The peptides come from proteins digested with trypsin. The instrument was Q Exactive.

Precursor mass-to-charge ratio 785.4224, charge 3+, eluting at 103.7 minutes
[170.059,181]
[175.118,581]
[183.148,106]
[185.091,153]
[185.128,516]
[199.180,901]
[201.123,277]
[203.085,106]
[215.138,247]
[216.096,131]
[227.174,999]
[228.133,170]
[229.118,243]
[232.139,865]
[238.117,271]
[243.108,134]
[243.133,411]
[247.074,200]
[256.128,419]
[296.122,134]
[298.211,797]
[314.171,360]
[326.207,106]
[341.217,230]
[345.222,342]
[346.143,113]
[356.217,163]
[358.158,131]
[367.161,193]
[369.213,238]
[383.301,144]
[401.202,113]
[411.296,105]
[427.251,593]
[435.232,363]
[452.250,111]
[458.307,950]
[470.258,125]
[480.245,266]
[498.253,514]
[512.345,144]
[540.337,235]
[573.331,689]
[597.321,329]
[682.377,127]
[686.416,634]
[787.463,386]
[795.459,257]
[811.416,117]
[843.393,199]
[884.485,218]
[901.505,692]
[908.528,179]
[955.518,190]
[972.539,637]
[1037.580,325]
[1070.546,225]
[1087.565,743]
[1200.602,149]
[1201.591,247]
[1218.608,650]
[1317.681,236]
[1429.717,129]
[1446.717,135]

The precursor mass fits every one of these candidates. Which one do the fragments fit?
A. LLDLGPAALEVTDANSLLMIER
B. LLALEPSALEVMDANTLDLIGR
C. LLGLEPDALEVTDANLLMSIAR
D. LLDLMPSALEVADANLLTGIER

Choice B (LLALEPSALEVMDANTLDLIGR).

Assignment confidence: very high
Peaks accounted for:
mz,ion
175.118,y1
185.091,internal-PS
185.128,internal-LA
199.180,a2
201.123,internal-EV-CO
215.138,internal-TL
216.096,internal-NT
227.174,b2
229.118,internal-EV
232.139,y2
238.117,internal-PSA-H2O
243.133,internal-LE
247.074,internal-MD
256.128,internal-PSA
298.211,b3
314.171,internal-ALE
345.222,y3
346.143,internal-VMD
369.213,internal-PSAL
383.301,a4
401.202,internal-SALE
411.296,b4
427.251,internal-LALE
458.307,y4
498.253,internal-PSALE
512.345,a5
540.337,b5
573.331,y5
597.321,internal-PSALEV
686.416,y6
787.463,y7
795.459,b8
884.485,y8-NH3
901.505,y8
955.518,y9-NH3
972.539,y9
1037.580,b10
1070.546,y10-NH3
1087.565,y10
1200.602,y11-H2O
1201.591,y11-NH3
1218.608,y11
1317.681,y12
1446.717,y13